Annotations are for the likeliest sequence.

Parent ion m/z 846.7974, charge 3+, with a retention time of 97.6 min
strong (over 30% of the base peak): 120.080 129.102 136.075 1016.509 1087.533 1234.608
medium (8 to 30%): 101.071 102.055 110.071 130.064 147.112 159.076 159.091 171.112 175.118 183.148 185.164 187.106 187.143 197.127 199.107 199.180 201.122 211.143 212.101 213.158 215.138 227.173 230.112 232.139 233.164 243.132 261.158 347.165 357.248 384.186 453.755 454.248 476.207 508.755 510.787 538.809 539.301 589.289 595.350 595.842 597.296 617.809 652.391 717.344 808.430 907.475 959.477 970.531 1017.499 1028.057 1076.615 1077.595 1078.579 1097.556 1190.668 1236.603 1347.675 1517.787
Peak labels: imm Q at 101.071; a1 at 102.055; imm F at 120.080; a2 at 159.076; y1 at 175.118; y2 at 232.139; y3 at 347.165; y4 at 476.207; y8++ at 508.755; y5 at 589.289; y10++ at 617.809; y6 at 717.344; y7 at 959.477; y8 at 1016.509; y9 at 1087.533; y10 at 1234.608; y11 at 1347.675
Candidate peptides:
1. EGILPRQQRLIFAGK(+114.04)QLEDGR (fairly confident)
Modified residues: a diglycine remnant of ubiquitin on K15
Elemental formula: C110H184N36O33
Precursor error: -4.8 ppm
Explained intensity: 38%
Bonds covered: 11 of 20
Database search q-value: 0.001
Stretches of unproven order: E1-L10

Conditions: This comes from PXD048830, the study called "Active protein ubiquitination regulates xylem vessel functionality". The sample was obtained from Arabidopsis thaliana. Recorded for this sample: material: seedling; treatment: dexamethasone (DEX); dose: 10 uM; time: 6 h; medium: Murashige and Skoog medium; extract: ubiquitin remnant (K-ε-GG) peptide immunoprecipitation. Protease for the digest: trypsin. For these measurements the instrument was Q Exactive Plus and fragmentation was done by HCD.